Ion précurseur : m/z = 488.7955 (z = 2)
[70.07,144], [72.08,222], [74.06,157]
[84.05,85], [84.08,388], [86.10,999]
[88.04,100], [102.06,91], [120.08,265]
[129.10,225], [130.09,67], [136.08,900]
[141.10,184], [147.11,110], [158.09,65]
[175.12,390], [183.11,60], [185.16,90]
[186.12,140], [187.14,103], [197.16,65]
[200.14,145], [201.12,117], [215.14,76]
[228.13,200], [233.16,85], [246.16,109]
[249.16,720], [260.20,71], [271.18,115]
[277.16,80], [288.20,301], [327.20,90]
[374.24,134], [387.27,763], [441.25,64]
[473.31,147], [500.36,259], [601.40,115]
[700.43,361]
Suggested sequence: YINIVNLK [99%]
Molecular formula: C46H77N11O12; Monoisotopic mass: 975.5753 Da; Bonds covered: 5 of 7; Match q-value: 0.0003; Measured neutral mass: 975.576 Da
Peak labels:
[70.07,144] n/a, [72.08,222] imm. V, [74.06,157] n/a
[84.05,85] n/a, [84.08,388] imm. K-NH3, [86.10,999] imm. L/I
[88.04,100] n/a, [102.06,91] n/a, [120.08,265] n/a
[129.10,225] y1-H2O, [130.09,67] y1-NH3, [136.08,900] imm. Y
[141.10,184] n/a, [147.11,110] y1, [158.09,65] n/a
[175.12,390] n/a, [183.11,60] n/a, [185.16,90] n/a
[186.12,140] n/a, [187.14,103] n/a, [197.16,65] n/a
[200.14,145] int. IN-CO, [201.12,117] n/a, [215.14,76] n/a
[228.13,200] int. IN, [233.16,85] n/a, [246.16,109] n/a
[249.16,720] a2, [260.20,71] y2, [271.18,115] n/a
[277.16,80] b2, [288.20,301] n/a, [327.20,90] int. NIV
[374.24,134] y3, [387.27,763] n/a, [441.25,64] int. NIVN
[473.31,147] y4, [500.36,259] n/a, [601.40,115] n/a
[700.43,361] y6

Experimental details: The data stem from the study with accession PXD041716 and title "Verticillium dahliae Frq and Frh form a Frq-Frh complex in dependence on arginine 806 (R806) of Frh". The origin of the sample is Verticillium dahliae JR2. Recorded for this sample: strain: JR2; material: mycelium; medium: simulated xylem medium; time: 2 days; extract: GFP pull-down eluate. Proteolysis: trypsin. Acquired on Q Exactive HF. Fragment peaks have been charge-reduced to 1+ wherever their charge could be determined.